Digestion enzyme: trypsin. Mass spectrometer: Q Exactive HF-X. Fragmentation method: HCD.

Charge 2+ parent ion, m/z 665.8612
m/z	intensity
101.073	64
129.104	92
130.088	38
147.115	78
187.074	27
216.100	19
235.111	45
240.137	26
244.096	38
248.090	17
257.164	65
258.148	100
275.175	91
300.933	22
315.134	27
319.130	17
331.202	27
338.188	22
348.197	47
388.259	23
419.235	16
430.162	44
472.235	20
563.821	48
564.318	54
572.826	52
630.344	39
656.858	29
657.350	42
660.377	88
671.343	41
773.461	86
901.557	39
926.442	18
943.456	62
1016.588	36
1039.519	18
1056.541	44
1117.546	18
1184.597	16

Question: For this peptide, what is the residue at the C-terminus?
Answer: K, that is, lysine.

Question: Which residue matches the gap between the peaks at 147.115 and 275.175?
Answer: Difference 128.060, in line with glutamine (Q) (residue mass 128.059).

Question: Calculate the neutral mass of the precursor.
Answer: Neutral mass: 1329.708 Da; formula: (m/z − 1.00728) × 2.

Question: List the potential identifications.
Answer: {"ADQDKLSNAIQK": "99%"}

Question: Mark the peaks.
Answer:
147.115  y1
275.175  y2
388.259  y3
660.377  y6
773.461  y7
901.557  y8
1016.588  y9
572.826  y10 2+
630.344  y11 2+
187.074  b2
315.134  b3
430.162  b4
671.343  b6
943.456  b9
472.235  b9 2+
1056.541  b10
1184.597  b11
129.104  y1-H2O
130.088  y1-NH3
257.164  y2-H2O
258.148  y2-NH3
563.821  y10-H2O 2+
564.318  y10-NH3 2+
1039.519  b10-NH3
656.858  precursor-H2O 2+
657.350  precursor-NH3 2+
216.100  int DQ-CO
244.096  int DQ
101.073  imm. Q

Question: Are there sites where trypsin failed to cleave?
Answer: Total missed: 1 (after K5).

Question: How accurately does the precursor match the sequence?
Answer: We calculate m/z 665.8517, so the error is +14.3 ppm.

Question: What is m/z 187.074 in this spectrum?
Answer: It is b2 at m/z 187.074: the first 2 residues (AD), charge 1+.